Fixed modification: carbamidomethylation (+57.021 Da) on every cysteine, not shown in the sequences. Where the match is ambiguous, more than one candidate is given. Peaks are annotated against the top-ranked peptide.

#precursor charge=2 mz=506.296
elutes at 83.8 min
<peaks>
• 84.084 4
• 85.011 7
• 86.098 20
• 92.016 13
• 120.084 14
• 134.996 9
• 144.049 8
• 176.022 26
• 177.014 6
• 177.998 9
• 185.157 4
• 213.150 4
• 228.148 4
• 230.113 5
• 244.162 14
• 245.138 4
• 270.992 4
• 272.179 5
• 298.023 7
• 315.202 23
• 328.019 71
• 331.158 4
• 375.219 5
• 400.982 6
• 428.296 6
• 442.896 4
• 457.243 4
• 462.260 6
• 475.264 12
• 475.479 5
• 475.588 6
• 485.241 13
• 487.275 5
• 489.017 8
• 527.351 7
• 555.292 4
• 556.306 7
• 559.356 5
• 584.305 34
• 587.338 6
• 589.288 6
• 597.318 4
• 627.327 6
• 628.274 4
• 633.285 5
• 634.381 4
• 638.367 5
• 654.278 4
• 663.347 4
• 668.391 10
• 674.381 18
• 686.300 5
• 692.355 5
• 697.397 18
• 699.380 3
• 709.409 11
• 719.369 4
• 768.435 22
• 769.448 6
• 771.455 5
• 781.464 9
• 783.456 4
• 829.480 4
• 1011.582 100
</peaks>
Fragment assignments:
ion	m/z
y(2) +PK	244.162
y(3) +A	315.202
y(5) +VI	527.351
y(6) +M[Oxidation]	674.381
b(4)	485.241
b(5) +V	584.305
b(6) +I	697.397
b(7) +A	768.435
a(4)	457.243
precursor	1011.582
imm L/I	86.098
Sequence: [Gln->pyro-Glu]-QLIM[Oxidation]VIAPK
Probability correct: 70%
Other contenders: [Gln->pyro-Glu]-QLLM[Oxidation]VIAPK (25%)
Mass alone cannot separate the I and L versions.
Precursor neutral mass: 1010.577 Da

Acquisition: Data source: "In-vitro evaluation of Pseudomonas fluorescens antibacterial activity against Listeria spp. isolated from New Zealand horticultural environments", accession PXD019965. Organism(s): Pseudomonas fluorescens. Pseudomonas fluorescens isolates from an apple packhouse that inhibit Listeria on solid media were profiled by whole-cell lysate proteomics to compare secretion system proteins, especially the type VI secretion system, among strains. Four strains were analysed. The sample: material: cells; medium: BHI broth; time: 24 h growth; extract: whole-cell lysate, tryptic digest. Peptides were generated by digestion with trypsin. Spectra from TripleTOF 6600.